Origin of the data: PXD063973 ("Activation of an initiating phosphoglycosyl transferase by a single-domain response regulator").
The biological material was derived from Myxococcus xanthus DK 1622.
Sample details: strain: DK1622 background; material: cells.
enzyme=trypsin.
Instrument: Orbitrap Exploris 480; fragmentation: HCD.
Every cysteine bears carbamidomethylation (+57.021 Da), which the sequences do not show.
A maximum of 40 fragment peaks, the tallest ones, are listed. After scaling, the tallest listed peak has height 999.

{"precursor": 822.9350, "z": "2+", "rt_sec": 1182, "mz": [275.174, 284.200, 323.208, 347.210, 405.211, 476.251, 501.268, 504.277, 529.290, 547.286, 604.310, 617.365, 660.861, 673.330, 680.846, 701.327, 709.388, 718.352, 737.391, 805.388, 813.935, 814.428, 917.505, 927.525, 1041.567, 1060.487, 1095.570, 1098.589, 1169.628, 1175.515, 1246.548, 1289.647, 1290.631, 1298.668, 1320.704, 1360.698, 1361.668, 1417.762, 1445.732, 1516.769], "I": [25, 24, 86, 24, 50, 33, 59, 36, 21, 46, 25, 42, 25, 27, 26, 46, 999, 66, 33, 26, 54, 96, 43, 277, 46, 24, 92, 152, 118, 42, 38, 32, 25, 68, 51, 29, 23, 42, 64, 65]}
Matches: {"KAFEAGNPNVLVTER": "very strong, 99%"}
Modified residues: none | Elemental formula: C72H117N21O23 | Monoisotopic mass: 1643.8631 Da | Intensity explained: 42% | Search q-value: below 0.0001 | Protein: 3-deoxy-8-phosphooctulonate synthase (kdsA, Q1DDB8) | Protein positions: 155-169 | Neutral mass: 1643.855 Da
Assignments:
927.525	y8
1098.589	y10
1169.628	y11
814.428	p-17(2+)
1298.668	y12
718.352	b7
1516.769	y14
1445.732	y13
813.935	p-18(2+)
405.211	y3
1041.567	y9
701.327	b7-17
547.286	b5
617.365	y5
504.277	y4
476.251	b4
604.310	b6
347.210	b3